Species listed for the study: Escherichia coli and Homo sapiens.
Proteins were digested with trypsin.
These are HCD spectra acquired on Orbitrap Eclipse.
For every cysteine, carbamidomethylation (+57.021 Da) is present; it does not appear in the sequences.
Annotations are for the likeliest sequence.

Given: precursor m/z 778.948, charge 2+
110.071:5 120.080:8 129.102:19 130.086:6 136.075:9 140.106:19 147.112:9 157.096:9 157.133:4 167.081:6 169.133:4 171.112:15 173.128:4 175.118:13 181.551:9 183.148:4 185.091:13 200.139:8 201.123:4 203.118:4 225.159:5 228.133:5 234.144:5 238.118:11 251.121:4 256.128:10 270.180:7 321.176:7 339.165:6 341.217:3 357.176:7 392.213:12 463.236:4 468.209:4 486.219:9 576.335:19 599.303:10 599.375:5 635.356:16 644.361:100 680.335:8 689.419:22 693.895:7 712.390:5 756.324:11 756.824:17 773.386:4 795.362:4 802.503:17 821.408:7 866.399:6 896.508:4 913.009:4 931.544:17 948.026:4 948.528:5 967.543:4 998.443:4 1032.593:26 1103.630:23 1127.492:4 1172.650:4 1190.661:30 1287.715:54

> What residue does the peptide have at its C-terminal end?
K, that is, lysine.

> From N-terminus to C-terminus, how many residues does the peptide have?
Residue count: 15.

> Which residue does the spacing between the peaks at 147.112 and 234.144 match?
A gap of 87.032 fits serine (S), residue mass 87.032.

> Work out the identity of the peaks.
147.112 = y1, 234.144 = y2, 321.176 = y3, 392.213 = y4, 576.335 = y5, 689.419 = y6, 802.503 = y7, 931.544 = y8, 1032.593 = y9, 1103.630 = y10, 1190.661 = y11, 1287.715 = y12, 644.361 = y12(2+), 693.895 = y13(2+), 171.112 = b2, 270.180 = b3, 129.102 = y1-H2O, 130.086 = y1-NH3, 1172.650 = y11-H2O, 635.356 = y12-H2O(2+), 157.096 = internal-GV, 167.081 = internal-PS-H2O, 185.091 = internal-PS, 238.118 = internal-PSA-H2O, 256.128 = internal-PSA, 357.176 = internal-PSAT, 486.219 = internal-PSATE, 599.303 = internal-PSATEI

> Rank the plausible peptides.
1. IGVPSATEIIK(prop)ASSK	90%

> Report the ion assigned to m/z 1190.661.
The peak at m/z 1190.661 is y11: the last 11 residues (SATEIIKASSK), charge 1+.

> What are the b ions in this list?
b2 and b3.

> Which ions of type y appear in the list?
y1, y2, y3, y4, y5, y6, y7, y8, y9, y10, y11, y12 and y13.